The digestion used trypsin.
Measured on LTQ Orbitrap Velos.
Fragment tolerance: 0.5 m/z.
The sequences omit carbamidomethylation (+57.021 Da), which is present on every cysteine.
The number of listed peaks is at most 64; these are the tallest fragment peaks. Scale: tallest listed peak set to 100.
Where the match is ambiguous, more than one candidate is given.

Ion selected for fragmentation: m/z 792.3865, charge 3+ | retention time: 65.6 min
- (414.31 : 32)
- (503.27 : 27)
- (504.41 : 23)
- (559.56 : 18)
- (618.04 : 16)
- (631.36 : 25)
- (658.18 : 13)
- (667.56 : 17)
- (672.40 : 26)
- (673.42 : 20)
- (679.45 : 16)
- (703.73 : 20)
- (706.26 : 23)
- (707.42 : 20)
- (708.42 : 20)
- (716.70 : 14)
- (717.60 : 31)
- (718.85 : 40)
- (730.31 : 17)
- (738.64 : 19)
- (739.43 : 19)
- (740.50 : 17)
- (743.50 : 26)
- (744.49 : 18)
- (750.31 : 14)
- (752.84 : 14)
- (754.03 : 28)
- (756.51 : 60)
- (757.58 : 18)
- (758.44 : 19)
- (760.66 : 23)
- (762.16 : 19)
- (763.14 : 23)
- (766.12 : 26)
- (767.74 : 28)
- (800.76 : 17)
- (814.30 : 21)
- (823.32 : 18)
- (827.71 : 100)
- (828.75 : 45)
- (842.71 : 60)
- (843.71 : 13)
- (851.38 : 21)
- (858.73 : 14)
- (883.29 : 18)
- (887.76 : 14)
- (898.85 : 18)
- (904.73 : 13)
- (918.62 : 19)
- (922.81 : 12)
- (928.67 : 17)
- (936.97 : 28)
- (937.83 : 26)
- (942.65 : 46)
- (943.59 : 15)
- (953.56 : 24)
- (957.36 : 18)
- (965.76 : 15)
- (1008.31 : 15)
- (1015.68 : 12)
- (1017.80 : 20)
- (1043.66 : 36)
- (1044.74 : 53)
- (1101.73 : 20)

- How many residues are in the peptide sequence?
  Length: 20 residues.

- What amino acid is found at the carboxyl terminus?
  Arginine [R].

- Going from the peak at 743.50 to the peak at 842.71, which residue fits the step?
  The gap amounts to 99.21; the matching residue is valine (V) at residue mass 99.07.

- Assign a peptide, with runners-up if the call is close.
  {"CREILAVDCSQTDPVQSQLR": "firm"}

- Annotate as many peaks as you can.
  [(503.27, "y4"), (631.36, "y5"), (827.71, "y7"), (414.31, "y7++"), (942.65, "y8"), (1043.66, "y9"), (767.74, "y13++"), (965.76, "y17++"), (672.40, "b5"), (743.50, "b6"), (842.71, "b7"), (717.60, "b12++"), (936.97, "b16++"), (1044.74, "b18++"), (559.56, "b9++ or b4"), (828.75, "y7 M+1"), (843.71, "b7 M+1"), (943.59, "y8 M+1")]

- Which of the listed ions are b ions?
  b5, b6, b7, b12, b16 and b18.